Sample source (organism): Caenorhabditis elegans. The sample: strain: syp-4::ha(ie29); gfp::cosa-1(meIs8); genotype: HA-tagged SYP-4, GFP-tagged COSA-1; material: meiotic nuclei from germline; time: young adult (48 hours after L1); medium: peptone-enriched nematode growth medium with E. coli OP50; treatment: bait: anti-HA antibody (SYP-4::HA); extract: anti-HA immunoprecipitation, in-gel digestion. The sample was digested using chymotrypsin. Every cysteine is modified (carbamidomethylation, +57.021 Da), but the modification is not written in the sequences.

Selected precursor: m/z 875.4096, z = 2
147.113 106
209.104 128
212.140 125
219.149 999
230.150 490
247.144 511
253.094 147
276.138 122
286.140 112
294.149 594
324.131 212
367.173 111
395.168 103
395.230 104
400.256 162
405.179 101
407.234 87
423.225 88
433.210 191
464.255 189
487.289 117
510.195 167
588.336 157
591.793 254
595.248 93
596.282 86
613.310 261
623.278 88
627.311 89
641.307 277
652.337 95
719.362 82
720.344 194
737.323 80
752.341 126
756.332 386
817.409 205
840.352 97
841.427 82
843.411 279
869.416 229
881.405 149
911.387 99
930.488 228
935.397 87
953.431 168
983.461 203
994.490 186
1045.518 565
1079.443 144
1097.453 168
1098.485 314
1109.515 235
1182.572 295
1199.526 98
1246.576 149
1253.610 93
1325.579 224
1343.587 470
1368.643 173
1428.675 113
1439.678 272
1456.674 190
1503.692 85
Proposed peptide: FVADAHDLNDTSGIM[+15.9949]K (prob. 0.99)
Cleavages seen: 13 of 15
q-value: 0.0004
Protein match: Cytochrome b-c1 complex subunit 1, mitochondrial (ucr-1, P98080)
Position in protein: 346-361
Protein's organism: Caenorhabditis elegans
Neutral mass: 1748.805 Da
Fragment ions: 147.11: y1; 209.10: internal-AH; 219.15: a2; 230.15: y2-CH4SO; 247.14: b2; 253.09: internal-HD; 276.14: y2-H2O; 286.14: internal-VAD; 294.15: y2; 324.13: internal-DAH; 395.17: internal-ADAH; 400.26: y4-CH4SO; 405.18: internal-SGIM[+15.9949]; 407.23: y3; 433.21: b4; 464.26: y4; 487.29: y5-CH4SO; 588.34: y6-CH4SO; 613.31: a6; 641.31: b6; 652.34: y6; 720.34: y14-CH4SO++; 752.34: y14++; 756.33: b7; 817.41: y8-CH4SO; 841.43: a8; 843.41: parent-CH4SO++; 869.42: b8; 881.41: y8; 930.49: y9-CH4SO; 983.46: b9; 994.49: y9; 1045.52: y10-CH4SO; 1098.49: b10; 1109.52: y10; 1182.57: y11-CH4SO; 1199.53: b11; 1246.58: y11; 1253.61: y12-CH4SO; 1325.58: b13-H2O; 1343.59: b13; 1368.64: y13-CH4SO; 1428.68: a14; 1439.68: y14-CH4SO; 1456.67: b14